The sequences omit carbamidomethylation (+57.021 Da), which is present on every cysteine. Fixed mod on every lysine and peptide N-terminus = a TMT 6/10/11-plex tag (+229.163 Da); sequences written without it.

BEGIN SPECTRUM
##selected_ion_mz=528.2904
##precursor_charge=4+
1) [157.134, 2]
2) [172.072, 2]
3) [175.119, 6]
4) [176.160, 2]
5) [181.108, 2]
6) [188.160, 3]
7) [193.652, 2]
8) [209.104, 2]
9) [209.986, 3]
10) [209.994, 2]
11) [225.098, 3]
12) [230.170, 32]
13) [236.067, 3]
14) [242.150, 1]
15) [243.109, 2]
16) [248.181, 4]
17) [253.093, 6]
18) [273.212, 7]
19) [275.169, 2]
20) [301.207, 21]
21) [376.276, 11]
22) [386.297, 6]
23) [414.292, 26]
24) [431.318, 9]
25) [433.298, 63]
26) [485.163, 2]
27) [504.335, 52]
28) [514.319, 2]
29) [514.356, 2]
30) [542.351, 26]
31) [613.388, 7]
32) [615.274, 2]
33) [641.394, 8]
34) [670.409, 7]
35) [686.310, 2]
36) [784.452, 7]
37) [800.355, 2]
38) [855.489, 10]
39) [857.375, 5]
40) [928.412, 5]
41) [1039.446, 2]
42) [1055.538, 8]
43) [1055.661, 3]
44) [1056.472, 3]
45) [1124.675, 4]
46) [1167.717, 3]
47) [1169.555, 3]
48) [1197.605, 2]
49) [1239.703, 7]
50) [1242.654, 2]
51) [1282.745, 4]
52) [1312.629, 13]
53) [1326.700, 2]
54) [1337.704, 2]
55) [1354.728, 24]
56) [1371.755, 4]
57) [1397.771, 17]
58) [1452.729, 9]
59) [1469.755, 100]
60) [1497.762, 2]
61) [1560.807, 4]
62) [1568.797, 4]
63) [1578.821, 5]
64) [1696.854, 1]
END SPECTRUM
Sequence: AIQAGNGIRDEDHAGK
Estimated confidence: 99%
Modifications: only the fixed ones
Chemical formula: C83[13C]8H150N26[15N]2O29
Precursor mass error: -0.4 ppm
Share of listed intensity explained: 74%
Backbone bonds with an ion: 11 of 15
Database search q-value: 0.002
Observed mass: 2109.132 Da
Peak labels: 172.072 [internal GN] | 181.108 [internal HA-28] | 209.104 [internal HA] | 225.098 [internal DH-28] | 230.170 [intact tag] | 242.150 [internal IQ] | 243.109 [internal AGN] | 253.093 [internal DH] | 273.212 [a1] | 301.207 [b1] | 376.276 [y1] | 386.297 [a2] | 414.292 [b2] | 433.298 [y2] | 504.335 [y3] | 514.356 [a3] | 542.351 [b3] | 613.388 [b4] | 641.394 [y4] | 670.409 [b5] | 784.452 [b6] | 1326.700 [y10] | 1337.704 [b11-17] | 1354.728 [b11] | 1452.729 [b12-17] | 1469.755 [b12] | 1497.762 [y12] | 1568.797 [y13] | 1696.854 [y14]

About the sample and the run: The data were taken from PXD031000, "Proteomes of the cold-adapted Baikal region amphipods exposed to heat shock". Sample conditions: organism: Eulimnogammarus cyaneus; material: whole body; mixed conditions: heat shock (24.6 °C, 24 h), control 6 °C before and after exposition, pooled reference. The protease used was trypsin. The instrument in this experiment was Q Exactive. The peak lists were processed by MaxQuant, which moves fragments of known charge to their 1+ m/z.